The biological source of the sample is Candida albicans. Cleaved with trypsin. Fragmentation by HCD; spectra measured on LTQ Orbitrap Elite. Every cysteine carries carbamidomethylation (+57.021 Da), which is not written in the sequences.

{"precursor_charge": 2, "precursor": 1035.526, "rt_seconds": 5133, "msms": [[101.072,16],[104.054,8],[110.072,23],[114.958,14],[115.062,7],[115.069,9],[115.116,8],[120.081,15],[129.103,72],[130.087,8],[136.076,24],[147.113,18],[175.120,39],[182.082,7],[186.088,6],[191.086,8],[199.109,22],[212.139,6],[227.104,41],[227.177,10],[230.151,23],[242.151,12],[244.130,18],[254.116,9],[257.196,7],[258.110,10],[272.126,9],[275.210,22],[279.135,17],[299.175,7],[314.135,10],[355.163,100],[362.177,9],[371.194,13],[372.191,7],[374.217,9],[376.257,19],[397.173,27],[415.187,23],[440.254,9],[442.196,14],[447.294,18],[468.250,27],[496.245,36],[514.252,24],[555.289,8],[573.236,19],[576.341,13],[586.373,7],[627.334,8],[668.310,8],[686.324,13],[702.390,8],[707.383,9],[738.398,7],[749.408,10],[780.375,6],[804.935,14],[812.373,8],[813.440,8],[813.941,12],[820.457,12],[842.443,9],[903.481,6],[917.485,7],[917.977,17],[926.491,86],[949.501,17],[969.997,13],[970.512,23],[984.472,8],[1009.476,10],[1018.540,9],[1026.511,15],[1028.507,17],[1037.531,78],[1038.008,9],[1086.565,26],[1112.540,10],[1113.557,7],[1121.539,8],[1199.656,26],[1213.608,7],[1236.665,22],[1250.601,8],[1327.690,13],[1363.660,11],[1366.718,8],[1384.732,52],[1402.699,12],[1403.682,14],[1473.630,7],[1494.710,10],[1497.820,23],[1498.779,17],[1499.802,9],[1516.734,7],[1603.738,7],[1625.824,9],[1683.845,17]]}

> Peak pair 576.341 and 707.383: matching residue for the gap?
The difference is 131.042, which corresponds to methionine (M), residue mass 131.040.

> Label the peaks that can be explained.
355.16 [int(PEQ)] | 926.49 [y16 2+] | 129.10 [y1-H2O] | 1384.73 [y12] | 468.25 [int(PEQI)] | 1086.57 [y9] | 1199.66 [y10] | 110.07 [imm. H] | 1497.82 [y13] | 275.21 [y2] | 376.26 [y3] | 573.24 [b5] | 147.11 [y1] | 447.29 [y4] | 917.98 [y16-NH3 2+] | 949.50 [y8] | 101.07 [imm. Q] | 1026.51 [precursor-H2O 2+] | 442.20 [int(SPEQ)] | 804.94 [y14-NH3 2+] | 371.19 [int(EQI)] | 970.00 [y17 2+] | 1327.69 [y11] | 686.32 [b6] | 576.34 [y5] | 813.94 [y14 2+ M+1] | 820.46 [y7] | 1363.66 [b12] | 749.41 [y13 2+] | 314.14 [int(SPE)] | 1494.71 [b13] | 707.38 [y6] | 1121.54 [b10] | 104.05 [imm. M] | 1250.60 [b11] | 812.37 [b14 2+] | 130.09 [y1-NH3] | 668.31 [b6-H2O] | 984.47 [b9] | 1366.72 [y12-H2O] | 813.44 [y14 2+] | 191.09 [a2] | 917.49 [y16-H2O 2+] | 257.20 [y2-H2O] | 299.18 [int(QIG)]

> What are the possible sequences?
MSPEQIGQLHELMEATKK
Match probability: 99%